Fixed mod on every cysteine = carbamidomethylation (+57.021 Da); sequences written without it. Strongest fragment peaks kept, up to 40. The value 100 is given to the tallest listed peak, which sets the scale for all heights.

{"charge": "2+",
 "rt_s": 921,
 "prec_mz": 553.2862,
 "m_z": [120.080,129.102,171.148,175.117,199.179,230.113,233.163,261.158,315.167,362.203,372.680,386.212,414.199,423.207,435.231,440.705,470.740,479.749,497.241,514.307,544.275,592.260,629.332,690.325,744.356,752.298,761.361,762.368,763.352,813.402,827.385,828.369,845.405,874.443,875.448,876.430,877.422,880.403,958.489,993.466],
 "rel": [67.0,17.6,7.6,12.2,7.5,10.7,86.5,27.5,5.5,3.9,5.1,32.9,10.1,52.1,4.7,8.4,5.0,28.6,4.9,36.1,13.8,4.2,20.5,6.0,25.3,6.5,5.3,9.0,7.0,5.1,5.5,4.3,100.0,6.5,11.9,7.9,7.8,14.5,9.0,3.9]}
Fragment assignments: y1 +R 175.117, y3 +PN 386.212, y4 +K 514.307, y5 +D 629.332, y5 2+ 315.167, y6 +D 744.356, y6 2+ 372.680, y7 +T 845.405, y7 2+ 423.207, y8 +L 958.489, y8 2+ 479.749, b2 +FL 261.158, b3 +T 362.203, b5 +DD 592.260, y7-H2O 827.385, y7-NH3 828.369, y7-H2O 2+ 414.199, y8-H2O 2+ 470.740, a2 233.163, parent-H2O 2+ 544.275, F immonium 120.080
Interpretation: FLTDDKPNR (99%)
Mods: none; Calculated mass: 1104.5564 Da; Precursor mass error: +1.3 ppm; Explained intensity: 78%; Bonds covered: 7 of 8; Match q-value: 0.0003; Measured neutral mass: 1104.558 Da; Residues the ladder does not order: P7-N8

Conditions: Peptides were produced with trypsin as the protease. Acquired on Orbitrap Exploris 480 with HCD.